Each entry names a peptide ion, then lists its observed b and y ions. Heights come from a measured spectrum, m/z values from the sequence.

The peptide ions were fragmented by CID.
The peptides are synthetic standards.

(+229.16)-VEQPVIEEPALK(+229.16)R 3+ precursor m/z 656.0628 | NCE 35
329.239 7 b(1)
358.753 2 y(4)²⁺
407.279 100 y(5)²⁺
458.281 16 b(2)
471.800 58 y(6)²⁺
532.377 1 y(2)
536.322 3 y(7)²⁺
586.340 29 b(3)
592.864 4 y(8)²⁺
642.398 3 y(9)²⁺
645.461 2 y(3)
683.393 2 b(4)
690.924 23 y(10)²⁺
716.498 1 y(4)
754.954 8 y(11)²⁺
782.461 20 b(5)
813.551 19 y(5)
819.475 20 y(12)²⁺
895.545 17 b(6)
896.535 25 b(12)²⁺
942.593 5 y(6)
1024.588 33 b(7)
1071.636 7 y(7)
1153.630 27 b(8)
1184.720 5 y(8)
1380.841 4 y(10)

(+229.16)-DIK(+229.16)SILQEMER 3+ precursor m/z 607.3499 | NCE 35
175.119 6 y(1)
304.162 1 y(2)
345.197 19 b(1)
346.655 3 y(5)²⁺
408.273 8 b(3)²⁺
435.202 20 y(3)
451.789 15 b(4)²⁺
458.281 4 b(2)
508.331 42 b(5)²⁺
564.245 6 y(4)
564.873 39 b(6)²⁺
628.903 44 b(7)²⁺
681.884 13 y(9)²⁺
692.303 11 y(5)
693.424 100 b(8)²⁺
738.426 62 y(10)²⁺
758.944 33 b(9)²⁺
805.387 19 y(6)
815.539 6 b(3)
823.465 54 b(10)²⁺
902.571 1 b(4)
918.471 4 y(7)
1005.503 7 y(8)
1015.655 2 b(5)
1128.739 2 b(6)

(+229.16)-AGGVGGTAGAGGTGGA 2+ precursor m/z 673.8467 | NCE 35
204.098 2 y(3)
301.207 9 b(1)
305.146 7 y(4)
358.229 4 b(2)
362.167 9 y(5)
415.250 6 b(3)
419.188 50 y(6)
490.226 13 y(7)
514.319 50 b(4)
547.247 65 y(8)
571.340 19 b(5)
618.284 28 y(9)
628.362 15 b(6)
719.332 7 y(10)
729.409 31 b(7)
776.353 9 y(11)
800.446 78 b(8)
833.375 28 y(12)
857.468 24 b(9)
928.505 100 b(10)
932.443 6 y(13)
985.526 26 b(11)
989.465 4 y(14)
1042.548 19 b(12)
1046.486 7 y(15)
1143.596 13 b(13)